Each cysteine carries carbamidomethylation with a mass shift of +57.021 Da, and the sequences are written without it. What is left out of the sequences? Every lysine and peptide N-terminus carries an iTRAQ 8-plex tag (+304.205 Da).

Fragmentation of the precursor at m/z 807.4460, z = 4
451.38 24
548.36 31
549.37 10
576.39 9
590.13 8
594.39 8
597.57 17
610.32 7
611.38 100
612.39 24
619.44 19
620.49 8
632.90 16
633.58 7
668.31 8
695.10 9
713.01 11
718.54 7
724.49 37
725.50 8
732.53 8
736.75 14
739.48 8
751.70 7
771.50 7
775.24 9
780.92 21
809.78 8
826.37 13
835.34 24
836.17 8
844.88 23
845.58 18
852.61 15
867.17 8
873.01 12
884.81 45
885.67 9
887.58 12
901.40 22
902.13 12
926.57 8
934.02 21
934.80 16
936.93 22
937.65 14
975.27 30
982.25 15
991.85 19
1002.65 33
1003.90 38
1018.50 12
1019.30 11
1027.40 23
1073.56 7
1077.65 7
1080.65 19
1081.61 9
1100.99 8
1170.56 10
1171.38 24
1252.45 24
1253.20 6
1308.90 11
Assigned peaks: y1 +K at 451.38; y2 +C at 611.38; y3 +I at 724.49; y4 +Y at 887.58; y5 +D at 1002.65; y6 +A at 1073.56; y12++ at 982.25; b3 +DGV at 576.39; b4 +Y at 739.48; b5 +I at 852.61; b7 +LD at 1080.65; b10++ +LAA at 668.31; b12++ +KV at 934.02; b13++ +D at 991.85; b14++ +A at 1027.40; b15++ +T at 1077.65; b17++ +AD at 1170.56; b18++ +Y at 1252.45; b19++ +I at 1308.90; y2-NH3 at 594.39; a3 at 548.36; b11++ or y18+++ at 884.81; a6 or y11-H2O++ at 937.65; y2 M+1 at 612.39; y3 M+1 at 725.50; b7 M+1 at 1081.61
First choice: DGVYILDLAAKVDATADYICK
Probability correct: 99%
Mods: only the fixed ones | Formula: C124[13C]21H236N33[15N]3O43S | Monoisotopic mass: 3225.7723 Da | Precursor error: -5.4 ppm | Explained intensity: 51% | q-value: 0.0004 | Protein: ATP-citrate synthase (Acly, P16638) | Position in protein: 210-230 | Neutral mass: 3225.755 Da

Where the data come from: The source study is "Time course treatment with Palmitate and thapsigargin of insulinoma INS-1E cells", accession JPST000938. The specimen is from Rattus rattus. The sample: material: INS-1E insulinoma cells; strain: INS-1E. Proteins were proteolysed with trypsin. The mass spectrometer used was LTQ Orbitrap Velos, with CID as the fragmentation method. Fragment masses are of low resolution, good to about 0.5 m/z.